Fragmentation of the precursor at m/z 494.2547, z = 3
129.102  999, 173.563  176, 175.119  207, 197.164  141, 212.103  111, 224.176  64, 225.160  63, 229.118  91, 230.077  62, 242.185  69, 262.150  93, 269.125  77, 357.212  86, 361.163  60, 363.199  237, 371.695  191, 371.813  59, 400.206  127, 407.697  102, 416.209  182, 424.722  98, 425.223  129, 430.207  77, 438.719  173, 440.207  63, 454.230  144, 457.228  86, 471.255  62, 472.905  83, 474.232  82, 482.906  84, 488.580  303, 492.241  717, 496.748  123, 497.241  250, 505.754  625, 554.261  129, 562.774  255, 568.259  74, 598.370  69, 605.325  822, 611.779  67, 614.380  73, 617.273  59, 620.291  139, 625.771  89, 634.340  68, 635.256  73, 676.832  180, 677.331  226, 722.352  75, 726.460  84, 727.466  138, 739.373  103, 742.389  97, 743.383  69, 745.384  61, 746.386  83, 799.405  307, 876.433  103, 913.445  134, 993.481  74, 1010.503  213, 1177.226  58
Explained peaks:
175.119  y1
212.103  NP internal
224.176  b2-H2O
225.160  b2-NH3
229.118  LD internal
230.077  DN internal
242.185  b2
262.150  y2
269.125  PNG internal
357.212  b3
363.199  y3
371.695  y6++
400.206  y7++
430.207  b8-NH3++
438.719  b8++
454.230  b4-NH3
457.228  y8++
471.255  b4
474.232  y4-H2O
488.580  p-NH3+++
492.241  y4
496.748  y9-H2O++
497.241  y9-NH3++
505.754  y9++
554.261  y10-NH3++
562.774  y10++
605.325  y5
611.779  y11-NH3++
620.291  y11++
676.832  y12++
677.331  y12++ iso1
722.352  b7-NH3
739.373  b7
742.389  y6
799.405  y7
876.433  b8
913.445  y8
993.481  y9-NH3
1010.503  y9
Peptide matches:
1. KLDNPNGHIETSR, 0.99
Molecular formula: C61H101N21O22 | Precursor error: -0.5 ppm | Matched intensity: 69% | Residues the ladder does not order: none

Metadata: The digest was prepared with trypsin. Instrument of acquisition: Orbitrap Fusion.